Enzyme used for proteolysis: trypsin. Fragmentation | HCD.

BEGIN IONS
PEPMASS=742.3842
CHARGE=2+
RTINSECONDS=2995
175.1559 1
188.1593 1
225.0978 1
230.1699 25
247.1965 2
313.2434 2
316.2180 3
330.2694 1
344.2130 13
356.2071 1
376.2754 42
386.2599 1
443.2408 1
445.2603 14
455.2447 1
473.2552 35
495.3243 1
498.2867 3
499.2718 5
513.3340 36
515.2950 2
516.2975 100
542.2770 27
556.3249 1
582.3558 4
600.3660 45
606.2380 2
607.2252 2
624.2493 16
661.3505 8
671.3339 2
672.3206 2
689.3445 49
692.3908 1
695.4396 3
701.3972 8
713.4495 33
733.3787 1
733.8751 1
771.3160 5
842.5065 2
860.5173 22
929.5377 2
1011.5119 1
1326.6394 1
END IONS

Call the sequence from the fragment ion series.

With m/z 742.3842 and charge 2+, the precursor has a neutral mass of 1482.754 Da.

With water plus a proton (19.018) as the starting point, the y ladder from the C-terminus reads:
y1 376.2754: +357.2576 = K(+229.16)
y2 513.3340: +137.0586 = H
y3 600.3660: +87.0320 = S
y4 713.4495: +113.0835 = L/I
y5 860.5173: +147.0678 = F
y6 1011.5119: +150.9946 = C(+47.98)
Going from the last y ion to the whole peptide (MH+): 472.25 = possibly D + Q, or E + N, or G + W, after taking off the terminal +229.16 (order not shown)

b series (read from the N-terminus; start 1.007, a proton):
b1 344.2130: +343.2057 = N with the terminal +229.16
b2 473.2552: +129.0422 = E
b3 624.2493: +150.9941 = C(+47.98)
b4 771.3160: +147.0667 = F

Peptide matched to the spectrum: (+229.16)-NEC(+47.98)FLSHK(+229.16), computed mass 1482.754 Da. The ladders do not distinguish L from I.

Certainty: 90%
Ions assigned:
- 376.2754: y1
- 513.3340: y2
- 600.3660: y3
- 713.4495: y4
- 860.5173: y5
- 1011.5119: y6
- 344.2130: b1
- 473.2552: b2
- 624.2493: b3
- 771.3160: b4
- 495.3243: y2-H2O
- 582.3558: y3-H2O
- 695.4396: y4-H2O
- 842.5065: y5-H2O
- 455.2447: b2-H2O
- 606.2380: b3-H2O
- 607.2252: b3-NH3
- 316.2180: a1
- 445.2603: a2
- 733.3787: prec-H2O^2+
- 733.8751: prec-NH3^2+
- 225.0978: SH internal
- 230.1699: cleaved tag